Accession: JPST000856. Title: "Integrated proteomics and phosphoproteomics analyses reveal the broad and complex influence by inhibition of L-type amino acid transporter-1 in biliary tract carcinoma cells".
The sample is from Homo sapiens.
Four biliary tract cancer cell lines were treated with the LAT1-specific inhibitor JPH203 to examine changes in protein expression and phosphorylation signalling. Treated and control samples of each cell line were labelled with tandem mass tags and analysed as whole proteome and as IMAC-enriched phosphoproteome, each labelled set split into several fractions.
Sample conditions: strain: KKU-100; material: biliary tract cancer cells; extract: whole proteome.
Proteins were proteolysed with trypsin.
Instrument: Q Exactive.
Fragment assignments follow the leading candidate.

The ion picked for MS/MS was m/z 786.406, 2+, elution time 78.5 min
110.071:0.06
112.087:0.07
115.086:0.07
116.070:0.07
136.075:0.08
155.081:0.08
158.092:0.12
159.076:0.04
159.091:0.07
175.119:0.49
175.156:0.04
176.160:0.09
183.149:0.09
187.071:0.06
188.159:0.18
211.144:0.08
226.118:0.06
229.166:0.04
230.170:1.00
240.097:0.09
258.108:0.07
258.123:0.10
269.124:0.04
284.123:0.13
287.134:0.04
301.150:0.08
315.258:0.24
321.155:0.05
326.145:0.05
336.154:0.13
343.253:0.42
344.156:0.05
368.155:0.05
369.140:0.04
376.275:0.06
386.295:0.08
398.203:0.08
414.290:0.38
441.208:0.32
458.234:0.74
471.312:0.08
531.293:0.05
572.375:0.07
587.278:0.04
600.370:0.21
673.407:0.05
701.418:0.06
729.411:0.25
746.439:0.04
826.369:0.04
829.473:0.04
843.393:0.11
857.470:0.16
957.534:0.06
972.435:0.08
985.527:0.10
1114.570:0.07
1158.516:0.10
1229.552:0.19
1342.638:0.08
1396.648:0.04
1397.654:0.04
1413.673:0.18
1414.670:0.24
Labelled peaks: 175.119 y1 +R | 458.234 y4 +PGE | 587.278 y5 +E | 843.393 y7 +QQ | 972.435 y8 +E | 1158.516 y9 +W | 1229.552 y10 +A | 343.253 b1 +[TMT6plex]-L | 414.290 b2 +A | 600.370 b3 +W | 729.411 b4 +E | 857.470 b5 +Q | 985.527 b6 +Q | 1114.570 b7 +E | 158.092 y1-NH3 | 287.134 y2-NH3 | 344.156 y3-NH3 | 441.208 y4-NH3 | 826.369 y7-NH3 | 315.258 a1 | 386.295 a2 | 572.375 a3 | 701.418 a4 | 829.473 a5 | 957.534 a6 | 155.081 int. PG | 159.076 int. GE-CO | 187.071 int. GE | 240.097 int. EQ-H2O | 258.108 int. EQ | 258.123 int. AW | 284.123 int. EPG | 112.087 Imm-R-NH3 | 159.091 Imm-W | 230.170 whole tag
Peptide: [TMT6plex]-LAWEQQEPGER - high
PTMs: a TMT 6/10/11-plex tag on the N-terminus | Elemental formula: C66[13C]4H107N18[15N]O22 | Monoisotopic mass: 1570.7943 Da | Backbone bonds with an ion: 8 of 10 | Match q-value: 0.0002 | Protein's organism: Homo sapiens